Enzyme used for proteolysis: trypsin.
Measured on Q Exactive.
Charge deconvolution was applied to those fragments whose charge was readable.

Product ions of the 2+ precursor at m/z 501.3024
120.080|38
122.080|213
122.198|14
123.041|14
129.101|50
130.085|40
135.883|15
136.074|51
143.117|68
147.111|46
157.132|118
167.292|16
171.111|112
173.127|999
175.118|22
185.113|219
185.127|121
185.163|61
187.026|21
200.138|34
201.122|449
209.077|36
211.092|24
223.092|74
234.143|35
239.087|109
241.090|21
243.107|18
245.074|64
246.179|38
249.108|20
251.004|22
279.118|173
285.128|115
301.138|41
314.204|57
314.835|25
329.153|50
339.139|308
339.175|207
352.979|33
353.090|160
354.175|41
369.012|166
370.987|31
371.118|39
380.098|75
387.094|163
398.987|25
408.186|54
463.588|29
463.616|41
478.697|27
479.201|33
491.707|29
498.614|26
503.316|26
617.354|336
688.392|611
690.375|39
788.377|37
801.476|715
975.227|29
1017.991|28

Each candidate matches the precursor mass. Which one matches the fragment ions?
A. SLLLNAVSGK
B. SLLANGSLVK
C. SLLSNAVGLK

(B)

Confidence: 99%
Interpreted peaks:
173.127,a2
801.476,y8
688.392,y7
201.122,b2
617.354,y6
185.127,int LA
157.132,int LA-CO
314.204,b3
129.101,y1-H2O
147.111,y1
130.085,y1-NH3
246.179,y2
503.316,y5
243.107,int ANG